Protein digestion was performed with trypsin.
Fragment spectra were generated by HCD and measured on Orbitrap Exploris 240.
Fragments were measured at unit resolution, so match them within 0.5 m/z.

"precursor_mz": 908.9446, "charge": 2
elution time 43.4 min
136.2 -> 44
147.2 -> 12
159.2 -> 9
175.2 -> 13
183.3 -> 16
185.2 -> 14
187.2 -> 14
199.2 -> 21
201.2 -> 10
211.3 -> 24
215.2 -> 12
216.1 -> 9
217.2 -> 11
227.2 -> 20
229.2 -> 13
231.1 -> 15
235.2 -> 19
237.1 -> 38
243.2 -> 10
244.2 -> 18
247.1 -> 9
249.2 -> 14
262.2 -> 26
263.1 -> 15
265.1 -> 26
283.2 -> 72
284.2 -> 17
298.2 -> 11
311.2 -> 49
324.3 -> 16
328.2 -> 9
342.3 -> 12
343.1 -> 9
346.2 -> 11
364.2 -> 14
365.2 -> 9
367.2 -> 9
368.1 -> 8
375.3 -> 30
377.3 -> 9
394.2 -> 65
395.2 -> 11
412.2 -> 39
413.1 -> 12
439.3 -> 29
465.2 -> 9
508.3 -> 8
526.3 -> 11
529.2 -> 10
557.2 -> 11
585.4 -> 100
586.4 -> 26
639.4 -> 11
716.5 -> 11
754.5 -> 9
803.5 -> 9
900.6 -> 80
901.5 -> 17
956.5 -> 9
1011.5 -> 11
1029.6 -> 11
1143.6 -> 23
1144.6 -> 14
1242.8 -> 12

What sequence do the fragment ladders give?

Converting the precursor at m/z 908.9446 (2+) to neutral mass gives 1815.875 Da.

Series: y; read from: C-terminus; start: water plus a proton (19.018):
y1 147.2: +128.2 = K/Q
y2 262.2: +115.0 = D
y3 375.3: +113.1 = L/I
y5 585.4: +210.1 = tentatively L/I + P, order unknown
y6 716.5: +131.1 = M
y7 803.5: +87.0 = S
y8 900.6: +97.1 = P
y9 1029.6: +129.0 = E
y10 1143.6: +114.0 = N
y11 1242.8: +99.2 = V
Gap between the last y ion and the whole peptide (MH+): 574.1 = a gap, not read here

b ions in order from the N-terminus, measured from a proton (1.007):
b2 311.2: +310.2 = tentatively F + Y, or M(+15.99) + Y, order unknown
b3 412.2: +101.0 = T

Between the cleavages of b 412.2 and y 1242.8, by the precursor mass: 162.9 = Y

Partial sequence: {310.2}TYVNEPSM{210.1}LD(K/Q). L stands for leucine or isoleucine, which have the same mass.

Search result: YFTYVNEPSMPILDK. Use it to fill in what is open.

YF accounts for the 310.2 gap (calc. 310.132).
PI accounts for the 210.1 gap (calc. 210.137).
The peptide's calculated mass is 1815.875 Da.

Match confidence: 0.99
Peak labels: 585.4 y5, 900.6 y8, 283.2 a2, 394.2 b3-H2O, 311.2 b2, 412.2 b3, 375.3 y3, 586.4 y5 isotope, 262.2 y2, 1143.6 y10, 901.5 y8 isotope, 1144.6 y10 isotope, 147.2 y1, 1242.8 y11, 413.1 b3 isotope, 716.5 y6, 395.2 b3-H2O isotope, 1011.5 y9-H2O, 1029.6 y9, 803.5 y7